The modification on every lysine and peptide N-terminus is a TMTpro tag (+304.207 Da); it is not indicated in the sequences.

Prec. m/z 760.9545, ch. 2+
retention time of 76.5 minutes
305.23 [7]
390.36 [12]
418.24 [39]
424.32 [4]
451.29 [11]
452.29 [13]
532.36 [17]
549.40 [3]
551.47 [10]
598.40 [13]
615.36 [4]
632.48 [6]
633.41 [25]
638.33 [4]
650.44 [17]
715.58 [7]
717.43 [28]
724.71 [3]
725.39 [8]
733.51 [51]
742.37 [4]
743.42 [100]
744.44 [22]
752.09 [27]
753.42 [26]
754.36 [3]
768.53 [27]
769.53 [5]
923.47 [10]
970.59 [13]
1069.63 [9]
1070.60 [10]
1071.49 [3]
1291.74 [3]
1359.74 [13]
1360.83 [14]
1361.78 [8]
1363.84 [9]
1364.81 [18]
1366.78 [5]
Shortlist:
- FVSDGIFK, almost certain, 99%
Elemental formula: C60[13C]14H115N11[15N]4O18
Error: +3.2 ppm
Bonds covered: 6 of 7
Residues whose order the peaks leave open: G5-I6
Ion assignments:
424.32: a1
451.29: y1
452.29: b1
551.47: b2
598.40: y2
638.33: b3
725.39: a4
752.09: p-H2O^2+
753.42: b4
754.36: b4 iso1
768.53: y4
769.53: y4 iso1
923.47: b6
970.59: y6
1069.63: y7
1070.60: b7
1071.49: b7 iso1

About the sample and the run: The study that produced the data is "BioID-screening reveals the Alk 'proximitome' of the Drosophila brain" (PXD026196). This sample is of Drosophila melanogaster origin. The study maps proteins in proximity to the receptor tyrosine kinase Alk in the Drosophila larval brain by in vivo proximity labelling with BirA*, TurboID and miniTurbo fused to endogenous Alk via CRISPR/Cas9 knock-in. Biotinylated proteins were enriched on streptavidin and quantified by multiplexed TMTpro LC-MS/MS against control brains. Sample details: material: larval brain; extract: streptavidin pull-down of biotinylated proteins. Enzyme: trypsin. How were the spectra acquired? On Orbitrap Fusion Lumos, using CID. The fragment scans are low resolution (about ±0.5 m/z).